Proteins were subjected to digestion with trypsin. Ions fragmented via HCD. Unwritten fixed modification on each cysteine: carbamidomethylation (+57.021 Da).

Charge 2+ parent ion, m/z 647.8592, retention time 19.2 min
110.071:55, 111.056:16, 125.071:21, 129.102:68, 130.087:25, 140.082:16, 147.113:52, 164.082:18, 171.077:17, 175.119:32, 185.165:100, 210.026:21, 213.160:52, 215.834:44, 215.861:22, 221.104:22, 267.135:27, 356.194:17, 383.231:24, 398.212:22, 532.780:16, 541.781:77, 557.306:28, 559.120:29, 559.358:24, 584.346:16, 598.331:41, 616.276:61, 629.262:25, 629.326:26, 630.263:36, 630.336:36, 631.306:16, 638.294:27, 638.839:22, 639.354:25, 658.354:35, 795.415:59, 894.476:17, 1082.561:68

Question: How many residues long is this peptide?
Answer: Peptide length = 12 residues.

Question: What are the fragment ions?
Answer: 110.07: imm. H | 129.10: y1-18 | 130.09: y1-17 | 147.11: y1 | 185.17: a2 | 213.16: b2 | 383.23: b4-18 | 398.21: y7^2+ | 532.78: y10-18^2+ | 541.78: y10^2+ | 557.31: y5 | 598.33: y11^2+ | 639.35: precursor-17^2+ | 658.35: y6 | 795.42: y7 | 894.48: y8 | 1082.56: y10

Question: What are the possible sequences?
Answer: VLSTVHTHSSVK
Probability correct: 0.99

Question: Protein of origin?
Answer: Aminoacyl tRNA synthase complex-interacting multifunctional protein 2 (Aimp2, Q8R010), residues 148 to 159.

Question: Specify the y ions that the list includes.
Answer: y1, y5, y6, y7, y8, y10 and y11.